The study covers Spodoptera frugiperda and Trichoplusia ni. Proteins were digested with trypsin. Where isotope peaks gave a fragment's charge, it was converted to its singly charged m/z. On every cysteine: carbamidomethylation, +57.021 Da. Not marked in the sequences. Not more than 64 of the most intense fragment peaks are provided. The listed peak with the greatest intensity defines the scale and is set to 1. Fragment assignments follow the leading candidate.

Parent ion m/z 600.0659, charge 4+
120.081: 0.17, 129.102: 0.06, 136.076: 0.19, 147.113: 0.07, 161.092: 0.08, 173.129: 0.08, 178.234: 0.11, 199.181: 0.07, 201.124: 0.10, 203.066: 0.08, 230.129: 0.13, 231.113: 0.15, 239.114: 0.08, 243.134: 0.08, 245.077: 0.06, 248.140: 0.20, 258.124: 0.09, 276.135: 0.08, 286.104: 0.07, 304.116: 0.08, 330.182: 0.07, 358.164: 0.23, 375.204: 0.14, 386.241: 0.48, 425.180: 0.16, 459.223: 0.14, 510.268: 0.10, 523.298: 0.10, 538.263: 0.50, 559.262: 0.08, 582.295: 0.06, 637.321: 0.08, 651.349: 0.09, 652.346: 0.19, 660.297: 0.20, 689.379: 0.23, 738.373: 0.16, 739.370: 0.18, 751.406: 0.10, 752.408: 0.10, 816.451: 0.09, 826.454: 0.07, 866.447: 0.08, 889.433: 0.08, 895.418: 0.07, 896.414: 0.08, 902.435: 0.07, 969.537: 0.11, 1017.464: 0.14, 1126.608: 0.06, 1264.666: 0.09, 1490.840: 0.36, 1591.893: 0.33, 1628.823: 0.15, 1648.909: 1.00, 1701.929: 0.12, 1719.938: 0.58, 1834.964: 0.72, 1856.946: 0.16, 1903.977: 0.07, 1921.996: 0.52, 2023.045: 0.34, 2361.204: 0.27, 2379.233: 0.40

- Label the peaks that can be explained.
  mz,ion
1648.909,y15
1834.964,y17
1719.938,y16
1921.996,y18
386.241,y4
1490.840,y13
2023.045,y19
1591.893,y14
358.164,internal-ELD
689.379,y12(2+)
660.297,b6-18
248.140,a2
652.346,y6
120.081,immonium F
1856.946,b17-18
1628.823,b15-18
459.223,b4-17
375.204,b3
1701.929,y16-18
201.124,y2-17
523.298,y5
751.406,y7
1264.666,y11
258.124,b2-18
816.451,y15-17(2+)
276.135,b2
243.134,internal-EL
304.116,internal-TSD
866.447,y8
203.066,internal-SD
286.104,internal-TSD-18
1903.977,y18-18
147.113,y1
129.102,y1-18

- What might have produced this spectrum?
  {"QFVTSDAGTIIRELDVEHPAAK": "99%"}

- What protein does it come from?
  T-complex protein 1 subunit theta (LOC118276309, A0A2H1VHH7, Spodoptera frugiperda), residues 63 to 84 (other genes whose proteins hold it: 1).